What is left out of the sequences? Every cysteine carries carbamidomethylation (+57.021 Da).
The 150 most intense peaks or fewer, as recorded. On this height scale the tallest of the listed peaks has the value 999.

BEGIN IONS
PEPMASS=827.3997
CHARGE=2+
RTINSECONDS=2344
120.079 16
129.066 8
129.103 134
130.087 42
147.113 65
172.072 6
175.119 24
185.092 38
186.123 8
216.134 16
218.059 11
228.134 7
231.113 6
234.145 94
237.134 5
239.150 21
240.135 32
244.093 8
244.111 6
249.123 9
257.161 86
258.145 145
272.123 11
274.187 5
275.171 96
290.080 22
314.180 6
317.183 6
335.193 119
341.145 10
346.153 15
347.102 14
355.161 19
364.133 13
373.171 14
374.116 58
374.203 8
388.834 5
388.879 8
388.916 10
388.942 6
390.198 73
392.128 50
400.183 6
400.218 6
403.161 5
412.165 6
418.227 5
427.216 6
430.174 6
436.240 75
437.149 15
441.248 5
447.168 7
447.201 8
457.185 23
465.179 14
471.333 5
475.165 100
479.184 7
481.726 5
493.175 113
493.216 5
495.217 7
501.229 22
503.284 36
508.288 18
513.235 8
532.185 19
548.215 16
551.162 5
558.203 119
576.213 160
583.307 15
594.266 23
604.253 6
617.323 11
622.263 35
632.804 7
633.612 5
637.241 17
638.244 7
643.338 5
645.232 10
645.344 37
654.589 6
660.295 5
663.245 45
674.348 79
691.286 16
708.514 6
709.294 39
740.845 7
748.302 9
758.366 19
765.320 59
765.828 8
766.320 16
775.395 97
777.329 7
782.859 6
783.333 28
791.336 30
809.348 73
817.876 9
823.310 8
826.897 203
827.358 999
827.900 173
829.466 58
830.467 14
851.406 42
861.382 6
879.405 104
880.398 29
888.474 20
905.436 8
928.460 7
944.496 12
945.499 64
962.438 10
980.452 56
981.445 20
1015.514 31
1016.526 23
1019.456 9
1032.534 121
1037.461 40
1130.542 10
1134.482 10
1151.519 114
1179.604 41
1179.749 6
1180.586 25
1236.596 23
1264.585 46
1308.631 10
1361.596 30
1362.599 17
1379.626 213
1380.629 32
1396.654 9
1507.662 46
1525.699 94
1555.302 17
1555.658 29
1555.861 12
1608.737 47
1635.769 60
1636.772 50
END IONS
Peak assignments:
120.079,imm F
129.103,y1-H2O
130.087,y1-NH3
147.113,y1
172.072,internal GN
186.123,b2
218.059,internal GC
228.134,internal NL
244.093,internal DQ
257.161,y2-H2O
258.145,y2-NH3
275.171,y2
290.080,internal CE
346.153,b3
347.102,internal GCE
373.171,y3-NH3
390.198,y3
400.183,internal GNLD
437.149,internal CEF
457.185,b4-H2O
481.726,b9-H2O^2+
503.284,y4
594.266,a5
604.253,b5-H2O
617.323,y5
622.263,b5
632.804,b12^2+
674.348,y6
691.286,b6-H2O
709.294,b6
748.302,b7-H2O
758.366,y7-NH3
775.395,y7
851.406,a8
861.382,b8-H2O
879.405,b8
888.474,y8
928.460,y9-NH3
945.499,y9
962.438,b9-H2O
980.452,b9
1015.514,y10-NH3
1016.526,y10-NH3 13C
1019.456,b10-H2O
1032.534,y10
1037.461,b10
1134.482,b11-NH3
1151.519,b11
1179.604,y11
1236.596,a12
1264.585,b12
1308.631,y12
1361.596,b13-H2O
1362.599,b13-H2O 13C
1379.626,b13
1380.629,b13 13C
1507.662,b14
1525.699,y14
Assignment: KGCEFSGLTGNLDQK 99%
Modified residues: only the fixed ones
Formula: C69H112N20O25S
Calculated monoisotopic mass: 1652.7828 Da
Intensity explained: 40%
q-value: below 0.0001
Precursor neutral mass: 1652.785 Da

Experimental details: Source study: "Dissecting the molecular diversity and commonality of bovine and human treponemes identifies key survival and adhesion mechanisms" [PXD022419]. Experimental condition: organism: Treponema phagedenis; material: cell pellet. Proteolytic enzyme: trypsin. Acquired on Q Exactive.